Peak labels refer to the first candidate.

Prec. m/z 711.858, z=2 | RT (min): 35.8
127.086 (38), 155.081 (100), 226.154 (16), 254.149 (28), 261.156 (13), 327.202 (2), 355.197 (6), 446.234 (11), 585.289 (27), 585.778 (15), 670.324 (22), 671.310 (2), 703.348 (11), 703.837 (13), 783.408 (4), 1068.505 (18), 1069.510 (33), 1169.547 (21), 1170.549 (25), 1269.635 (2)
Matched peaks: 261.156: y2 | 446.234: y4 | 670.324: y6 | 783.408: y7 | 1068.505: y10 | 585.289: y11++ | 155.081: b2 | 254.149: b3 | 355.197: b4 | 127.086: a2 | 226.154: a3 | 327.202: a4 | 703.348: precursor-NH3++
Likeliest peptide: GPVTGNNISHANNK
Probability: 99%
PTMs: none
Molecular formula: C58H95N21O21
Theoretical neutral mass: 1421.7011 Da
Explained intensity: 72%
Bond coverage: 7 of 13
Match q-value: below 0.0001
Source protein: Large ribosomal subunit protein bL28 (rpmB, Q88C99)
Location: 11-24
Order not shown by the fragments: G1-P2, G5-N7, S9-H10, A11-N12, N13-K14

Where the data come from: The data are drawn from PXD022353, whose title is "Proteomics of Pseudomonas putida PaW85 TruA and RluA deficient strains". The sample was obtained from Pseudomonas putida KT2440. Conditions of this sample: strain: PaW85 (KT2440 isogenic); material: whole cells; genotype: wild type; medium: M9 glucose + casamino acids; time: mid-log phase. Proteins were cut into peptides with trypsin. MS used: LTQ Orbitrap XL.